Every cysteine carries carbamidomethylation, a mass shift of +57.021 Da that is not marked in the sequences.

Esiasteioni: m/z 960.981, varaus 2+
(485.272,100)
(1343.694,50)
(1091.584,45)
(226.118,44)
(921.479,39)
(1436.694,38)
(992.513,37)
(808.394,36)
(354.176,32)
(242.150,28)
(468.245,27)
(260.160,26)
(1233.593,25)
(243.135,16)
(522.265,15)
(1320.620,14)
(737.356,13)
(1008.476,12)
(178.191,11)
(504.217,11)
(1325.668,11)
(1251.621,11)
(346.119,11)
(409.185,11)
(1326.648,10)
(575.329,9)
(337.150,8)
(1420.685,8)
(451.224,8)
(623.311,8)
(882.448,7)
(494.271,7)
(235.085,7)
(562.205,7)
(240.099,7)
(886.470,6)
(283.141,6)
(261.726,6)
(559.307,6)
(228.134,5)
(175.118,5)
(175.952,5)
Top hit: GVDHLTNAIAVCGQPQQL, probability 99%
Elemental formula: C81H133N25O27S
Monoisotopic mass: 1919.9523 Da
Matched intensity: 73%
Backbone bonds with an ion: 11 of 17
Cleavage: one end was not made by the enzyme
Order not fixed by the main ion series: G1-H4, G13-Q14, P15-Q16, Q17-L18
Labelled peaks:
226.118  internal QP
242.150  y2-H2O
243.135  y2-NH3
260.160  y2
283.141  internal GQP
346.119  internal CGQ
354.176  internal QPQ
409.185  b4
468.245  y4-NH3
485.272  y4
494.271  a5
522.265  b5
623.311  b6
737.356  b7
808.394  b8
921.479  b9
992.513  b10
1091.584  b11
1233.593  b12-H2O
1251.621  b12
1436.694  b14

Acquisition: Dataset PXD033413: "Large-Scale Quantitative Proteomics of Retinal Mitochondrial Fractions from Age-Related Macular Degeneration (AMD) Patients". Organism of origin: Homo sapiens. Conditions of this sample: material: retinal pigment epithelium, organelle-enriched fraction; clinical group: early AMD (Minnesota Grading System stage 2). Digestion: trypsin. MS instrument: Orbitrap Fusion Lumos.